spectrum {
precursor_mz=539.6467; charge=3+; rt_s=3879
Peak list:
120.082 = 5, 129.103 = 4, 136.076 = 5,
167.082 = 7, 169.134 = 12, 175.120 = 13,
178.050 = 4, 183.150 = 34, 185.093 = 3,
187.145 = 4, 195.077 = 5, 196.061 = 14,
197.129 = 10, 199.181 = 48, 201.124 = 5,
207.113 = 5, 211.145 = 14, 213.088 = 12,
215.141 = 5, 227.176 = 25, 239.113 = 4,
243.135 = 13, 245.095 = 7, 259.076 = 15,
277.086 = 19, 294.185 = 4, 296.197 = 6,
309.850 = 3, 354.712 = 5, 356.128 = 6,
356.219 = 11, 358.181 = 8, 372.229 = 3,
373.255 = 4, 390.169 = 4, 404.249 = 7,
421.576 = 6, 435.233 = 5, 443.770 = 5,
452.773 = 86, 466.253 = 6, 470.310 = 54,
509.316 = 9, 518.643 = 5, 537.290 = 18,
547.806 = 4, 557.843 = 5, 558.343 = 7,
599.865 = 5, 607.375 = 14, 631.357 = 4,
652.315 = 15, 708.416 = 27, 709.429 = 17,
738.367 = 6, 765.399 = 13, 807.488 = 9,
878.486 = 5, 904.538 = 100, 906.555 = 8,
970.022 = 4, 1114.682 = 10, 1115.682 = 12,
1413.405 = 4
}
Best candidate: LLEM[Oxidation]PLPVTHPVVR, probability 0.99
PTMs: oxidation on M4
Theoretical neutral mass: 1615.9120 Da
Intensity explained: 75%
Bonds covered: 11 of 13
Measured neutral mass: 1615.918 Da
Ion assignments:
- y1, 175.120
- y3, 373.255
- y4, 470.310
- y5, 607.375
- y6, 708.416
- y6++, 354.712
- y7, 807.488
- y7++, 404.249
- y8, 904.538
- y8++, 452.773
- y9++, 509.316
- y10, 1114.682
- y10++, 557.843
- y11++, 631.357
- b2, 227.176
- b3, 356.219
- y8-H2O++, 443.770
- a2, 199.181
- int(PV-CO), 169.134
- int(PL-CO), 183.150
- int(PV), 197.129
- int(VT), 201.124
- int(PL), 211.145
- int(LE-CO), 215.141
- int(TH), 239.113
- int(LE), 243.135
- int(M[Oxidation]P), 245.095
- int(EM[Oxidation]-H2O), 259.076
- int(EM[Oxidation]), 277.086
- int(PVV), 296.197
- int(M[Oxidation]PL), 358.181
- int(LEM[Oxidation]), 390.169
- int(PVTH), 435.233
- y10 iso1, 1115.682

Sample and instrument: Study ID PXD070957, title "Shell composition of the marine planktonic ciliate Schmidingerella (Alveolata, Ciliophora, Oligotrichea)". Proteolytic enzyme: trypsin. How were the spectra acquired? On Q Exactive, using HCD.